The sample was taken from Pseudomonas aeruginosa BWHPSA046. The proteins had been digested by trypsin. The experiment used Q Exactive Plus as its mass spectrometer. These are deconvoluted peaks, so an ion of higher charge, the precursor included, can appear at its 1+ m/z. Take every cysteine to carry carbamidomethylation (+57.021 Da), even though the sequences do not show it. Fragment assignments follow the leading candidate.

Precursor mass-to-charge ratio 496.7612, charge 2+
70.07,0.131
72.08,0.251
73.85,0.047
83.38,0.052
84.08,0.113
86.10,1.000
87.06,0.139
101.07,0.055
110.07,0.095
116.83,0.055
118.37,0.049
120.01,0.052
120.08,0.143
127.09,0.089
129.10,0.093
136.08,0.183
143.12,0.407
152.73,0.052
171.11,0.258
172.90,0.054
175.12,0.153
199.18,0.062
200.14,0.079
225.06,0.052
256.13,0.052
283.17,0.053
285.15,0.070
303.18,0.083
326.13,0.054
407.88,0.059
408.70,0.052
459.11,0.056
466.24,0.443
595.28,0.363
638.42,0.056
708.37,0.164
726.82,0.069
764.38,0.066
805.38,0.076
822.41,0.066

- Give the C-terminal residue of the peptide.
  Arginine (R)

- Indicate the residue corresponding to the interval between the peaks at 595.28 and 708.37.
  A residue mass of 113.08, that of leucine or isoleucine (L/I), matches the observed gap of 113.09.

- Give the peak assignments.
  y1+ +R at 175.12 | y3+ +AG at 303.18 | y4+ +Y at 466.24 | y5+ +E at 595.28 | y6+ +L at 708.37 | y7+ +N at 822.41 | b2+ +GL at 171.11 | b3+ +N at 285.15 | y7-NH3+ at 805.38 | a2+ at 143.12 | L/I immonium at 86.10 | N immonium at 87.06 | Y immonium at 136.08

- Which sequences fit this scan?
  GLNLEYAGR - very high

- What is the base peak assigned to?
  The peak at m/z 86.10 belongs to L/I immonium, i.e. the immonium ion of leucine or isoleucine.

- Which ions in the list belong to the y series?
  y1, y3, y4, y5, y6 and y7.